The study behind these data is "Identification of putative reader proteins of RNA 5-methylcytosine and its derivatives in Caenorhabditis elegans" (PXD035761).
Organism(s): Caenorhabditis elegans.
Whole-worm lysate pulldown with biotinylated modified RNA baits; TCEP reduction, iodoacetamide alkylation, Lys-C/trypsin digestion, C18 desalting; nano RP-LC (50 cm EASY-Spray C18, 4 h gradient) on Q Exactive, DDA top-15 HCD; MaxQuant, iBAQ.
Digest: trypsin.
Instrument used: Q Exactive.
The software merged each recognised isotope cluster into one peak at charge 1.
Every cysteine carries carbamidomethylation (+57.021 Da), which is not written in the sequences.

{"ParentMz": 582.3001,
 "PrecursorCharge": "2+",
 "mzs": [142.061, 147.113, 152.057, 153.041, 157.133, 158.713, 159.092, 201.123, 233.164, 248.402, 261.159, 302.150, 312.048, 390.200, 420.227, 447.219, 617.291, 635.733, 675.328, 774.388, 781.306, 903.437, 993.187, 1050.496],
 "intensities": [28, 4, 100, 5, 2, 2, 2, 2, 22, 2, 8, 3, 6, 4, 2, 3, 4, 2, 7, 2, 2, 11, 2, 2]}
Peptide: LFEVVEGQDK (very strong, 99%)
Molecular formula: C52H82N12O18
Monoisotopic mass: 1162.5870 Da
Error: -1.2 ppm
Explained intensity: 28%
Bond coverage: 6 of 9
Organism: Caenorhabditis elegans
Observed mass: 1162.586 Da
Peak labels:
y1 147.113
a2 233.164
b2 261.159
b3 390.200
y4 447.219
y6 675.328
y7 774.388
y8 903.437
y9 1050.496